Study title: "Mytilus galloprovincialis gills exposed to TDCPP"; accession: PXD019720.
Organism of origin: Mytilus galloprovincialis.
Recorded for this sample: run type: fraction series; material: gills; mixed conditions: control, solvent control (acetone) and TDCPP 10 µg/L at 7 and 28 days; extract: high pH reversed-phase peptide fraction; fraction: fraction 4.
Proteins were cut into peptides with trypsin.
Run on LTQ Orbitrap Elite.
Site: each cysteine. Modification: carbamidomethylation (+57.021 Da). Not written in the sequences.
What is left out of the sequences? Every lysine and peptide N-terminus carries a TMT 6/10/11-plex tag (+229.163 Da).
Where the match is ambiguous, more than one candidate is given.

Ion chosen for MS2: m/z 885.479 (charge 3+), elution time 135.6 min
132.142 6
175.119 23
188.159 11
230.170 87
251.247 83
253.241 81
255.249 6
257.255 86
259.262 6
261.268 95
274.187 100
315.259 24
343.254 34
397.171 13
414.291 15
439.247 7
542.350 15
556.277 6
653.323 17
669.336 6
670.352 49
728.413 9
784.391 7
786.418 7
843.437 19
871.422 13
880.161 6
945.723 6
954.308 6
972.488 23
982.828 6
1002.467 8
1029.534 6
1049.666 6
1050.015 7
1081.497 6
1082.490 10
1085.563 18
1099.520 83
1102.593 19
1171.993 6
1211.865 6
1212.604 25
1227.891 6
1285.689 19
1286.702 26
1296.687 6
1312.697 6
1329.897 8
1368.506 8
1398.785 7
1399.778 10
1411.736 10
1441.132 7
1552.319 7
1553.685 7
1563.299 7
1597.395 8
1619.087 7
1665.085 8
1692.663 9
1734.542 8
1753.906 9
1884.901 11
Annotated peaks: 175.119 [y1] | 274.187 [y2] | 670.352 [y6] | 784.391 [y7] | 871.422 [y8] | 1002.467 [y9] | 1099.520 [y10] | 1212.604 [y11] | 343.254 [b1] | 414.291 [b2] | 542.350 [b3] | 728.413 [b5] | 843.437 [b6] | 972.488 [b7] | 1085.563 [b8] | 556.277 [y5-NH3] | 653.323 [y6-NH3] | 1082.490 [y10-NH3] | 315.259 [a1] | 397.171 [internal PPSD] | 230.170 [intact tag]
Sequence: IAQADDELKLPMSNPPSDVR
Assignment confidence: very high, 99%
Elemental formula: C109[13C]8H194N28[15N]2O37S; Bonds covered: 15 of 19; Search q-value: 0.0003; Species: Mytilus galloprovincialis